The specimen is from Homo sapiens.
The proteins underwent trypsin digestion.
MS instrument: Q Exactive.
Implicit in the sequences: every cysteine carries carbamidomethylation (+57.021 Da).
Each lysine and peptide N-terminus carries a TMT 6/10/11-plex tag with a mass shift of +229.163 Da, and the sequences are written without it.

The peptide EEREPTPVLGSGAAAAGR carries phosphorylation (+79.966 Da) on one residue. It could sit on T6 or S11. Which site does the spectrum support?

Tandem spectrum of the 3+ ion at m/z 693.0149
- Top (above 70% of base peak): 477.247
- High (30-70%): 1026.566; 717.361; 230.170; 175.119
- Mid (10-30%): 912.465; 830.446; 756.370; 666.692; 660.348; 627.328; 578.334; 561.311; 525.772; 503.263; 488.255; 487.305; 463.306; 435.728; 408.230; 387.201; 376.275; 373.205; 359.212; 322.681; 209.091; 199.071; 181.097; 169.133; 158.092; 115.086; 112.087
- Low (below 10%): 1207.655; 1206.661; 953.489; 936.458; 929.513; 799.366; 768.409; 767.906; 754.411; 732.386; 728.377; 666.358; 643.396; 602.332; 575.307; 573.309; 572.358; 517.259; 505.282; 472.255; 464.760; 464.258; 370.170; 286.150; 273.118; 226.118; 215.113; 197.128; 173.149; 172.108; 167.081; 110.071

The ions y9 at 717.361, y10 at 830.446 and y12 at 1026.566 fit T6 and not S11. The answer is T6, corresponding to EEREPT[Phospho]PVLGSGAAAAGR.

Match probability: 99%
Fragment assignments:
175.12 → y1
573.31 → y7
717.36 → y9
830.45 → y10
929.51 → y11
1026.57 → y12
359.21 → b1
488.26 → b2
322.68 → b3²⁺
387.20 → b4²⁺
435.73 → b5²⁺
158.09 → y1-NH3
215.11 → y2-NH3
286.15 → y3-NH3
1206.66 → y14-H3PO4
627.33 → b3-NH3
756.37 → b4-NH3
953.49 → b6-H3PO4
477.25 → b6-H3PO4²⁺
525.77 → b7-H3PO4²⁺
575.31 → b8-H3PO4²⁺
732.39 → b12-H3PO4²⁺
767.91 → b13-H3PO4²⁺
169.13 → int PV-CO
197.13 → int PV
273.12 → int GSGA
112.09 → imm. R-NH3
230.17 → intact tag
768.41 → b13-H3PO4²⁺ iso1
1207.66 → y14-H3PO4 iso1